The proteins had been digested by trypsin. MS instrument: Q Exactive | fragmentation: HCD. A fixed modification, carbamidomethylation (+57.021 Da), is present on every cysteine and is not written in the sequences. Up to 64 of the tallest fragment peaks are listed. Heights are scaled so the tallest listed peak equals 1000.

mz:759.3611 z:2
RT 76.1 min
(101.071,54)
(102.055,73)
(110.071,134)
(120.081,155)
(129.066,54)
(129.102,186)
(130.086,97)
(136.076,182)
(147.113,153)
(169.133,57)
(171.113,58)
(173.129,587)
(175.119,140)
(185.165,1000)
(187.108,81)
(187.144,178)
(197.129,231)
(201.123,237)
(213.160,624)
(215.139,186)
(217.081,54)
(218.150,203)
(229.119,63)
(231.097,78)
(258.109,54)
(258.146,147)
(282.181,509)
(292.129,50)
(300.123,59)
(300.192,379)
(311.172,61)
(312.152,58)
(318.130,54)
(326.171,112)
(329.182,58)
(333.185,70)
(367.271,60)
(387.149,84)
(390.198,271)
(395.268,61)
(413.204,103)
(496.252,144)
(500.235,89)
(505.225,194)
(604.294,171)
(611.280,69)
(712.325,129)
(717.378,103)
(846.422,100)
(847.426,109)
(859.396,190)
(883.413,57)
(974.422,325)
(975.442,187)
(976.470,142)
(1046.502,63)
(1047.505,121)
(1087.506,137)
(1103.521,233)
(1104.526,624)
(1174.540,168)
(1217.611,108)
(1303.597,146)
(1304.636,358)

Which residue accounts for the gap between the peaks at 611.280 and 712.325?
They sit 101.045 apart, and that matches threonine (T) (residue mass 101.048).

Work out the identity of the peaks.
175.119: y1; 333.185: y3; 496.252: y4; 611.280: y5; 712.325: y6; 859.396: y7; 974.422: y8; 1087.506: y9; 1174.540: y10; 215.139: b2; 197.129: b2-H2O; 326.171: b3-H2O; 413.204: b4-H2O; 187.144: a2; 318.130: int TES; 102.055: Imm-E; 120.081: Imm-F; 136.076: Imm-Y

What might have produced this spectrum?
LTESLDFTDYASR (confident, 99%)

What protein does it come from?
Serine/threonine-protein kinase mTOR (MTOR, P42345, Homo sapiens), residues 1142 to 1154 (shared; other genes: 1).

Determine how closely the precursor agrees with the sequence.
Referenced to the computed m/z of 759.3596, the error is +2.0 ppm.